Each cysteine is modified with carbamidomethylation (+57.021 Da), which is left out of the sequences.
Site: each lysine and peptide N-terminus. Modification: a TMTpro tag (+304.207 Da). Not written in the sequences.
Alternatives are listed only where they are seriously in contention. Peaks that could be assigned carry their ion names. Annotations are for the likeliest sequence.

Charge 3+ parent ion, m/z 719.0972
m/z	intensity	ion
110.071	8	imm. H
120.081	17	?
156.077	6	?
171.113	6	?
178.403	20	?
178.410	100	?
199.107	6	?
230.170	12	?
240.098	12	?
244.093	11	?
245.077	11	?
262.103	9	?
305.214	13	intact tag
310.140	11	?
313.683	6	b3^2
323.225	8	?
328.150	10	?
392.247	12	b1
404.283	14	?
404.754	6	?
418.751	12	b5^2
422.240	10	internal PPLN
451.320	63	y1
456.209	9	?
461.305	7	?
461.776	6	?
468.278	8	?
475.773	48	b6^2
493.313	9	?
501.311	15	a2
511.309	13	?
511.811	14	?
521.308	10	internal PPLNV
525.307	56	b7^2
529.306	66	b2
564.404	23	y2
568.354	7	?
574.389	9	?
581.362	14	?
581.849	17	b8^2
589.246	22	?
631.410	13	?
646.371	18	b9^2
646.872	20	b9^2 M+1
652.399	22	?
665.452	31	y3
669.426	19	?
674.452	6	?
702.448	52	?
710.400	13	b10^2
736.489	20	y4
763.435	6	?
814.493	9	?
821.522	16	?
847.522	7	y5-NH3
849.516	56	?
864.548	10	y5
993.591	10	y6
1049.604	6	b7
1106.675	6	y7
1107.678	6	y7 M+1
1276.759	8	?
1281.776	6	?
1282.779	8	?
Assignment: SHPPLNVLEQATIK
Conf.: 99%
Other candidates: none in contention
PTMs: only the fixed ones | Chemical formula: C85[13C]14H165N21[15N]4O27 | Calculated mass: 2154.2658 Da | Share of listed intensity explained: 46% | From protein: E3 ubiquitin-protein ligase UBR5 (UBR5, O95071) | Protein positions: 36-49 | Peptide ends: one end was not made by the enzyme

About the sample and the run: The origin of the sample is Homo sapiens. Sample conditions: strain: HCT116; material: cell lysate; extract: soluble fraction after 48-58 °C heat gradient; multiplexed treatments: water control, O-acetyl-ADP-ribose, ADP-ribose, nicotinamide, NAD, AMP (1 mM each). The proteins underwent trypsin digestion. How were the spectra acquired? On Orbitrap Fusion Lumos, using HCD.